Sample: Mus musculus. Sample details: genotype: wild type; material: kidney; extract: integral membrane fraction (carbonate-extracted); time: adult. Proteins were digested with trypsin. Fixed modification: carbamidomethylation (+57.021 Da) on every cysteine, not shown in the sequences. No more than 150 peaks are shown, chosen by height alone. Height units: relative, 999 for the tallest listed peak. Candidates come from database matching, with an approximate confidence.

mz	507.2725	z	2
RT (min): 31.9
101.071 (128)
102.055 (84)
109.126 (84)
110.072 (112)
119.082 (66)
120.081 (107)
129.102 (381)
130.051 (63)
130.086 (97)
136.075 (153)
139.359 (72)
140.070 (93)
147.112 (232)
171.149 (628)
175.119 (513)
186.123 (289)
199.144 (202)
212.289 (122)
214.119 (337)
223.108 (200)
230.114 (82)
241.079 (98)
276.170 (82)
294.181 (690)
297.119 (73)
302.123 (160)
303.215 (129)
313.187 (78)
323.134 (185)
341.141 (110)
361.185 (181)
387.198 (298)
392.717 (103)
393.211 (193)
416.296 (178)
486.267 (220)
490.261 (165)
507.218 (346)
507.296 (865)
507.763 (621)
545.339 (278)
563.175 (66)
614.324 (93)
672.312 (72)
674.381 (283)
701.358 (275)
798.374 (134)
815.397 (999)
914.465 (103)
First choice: VVNSQVPDR
Probability: 99%
Competing matches: none
PTMs: none
Molecular formula: C42H72N14O15
Precursor mass error: +0.3 ppm
Matched intensity: 33%
Cleavages seen: 7 of 8
Source protein: GPI-anchor transamidase component GPAA1 (Gpaa1, Q9WTK3)
Position in protein: 485-493
Taxon: Mus musculus
Observed mass: 1012.530 Da
Explained peaks:
mz,ion
815.397,y7+
171.149,a2+
175.119,y1+
387.198,y3+
701.358,y6+
486.267,y4+
199.144,b2+
798.374,y7-NH3+
101.071,immonium Q
914.465,y8+
614.324,y5+
313.187,b3+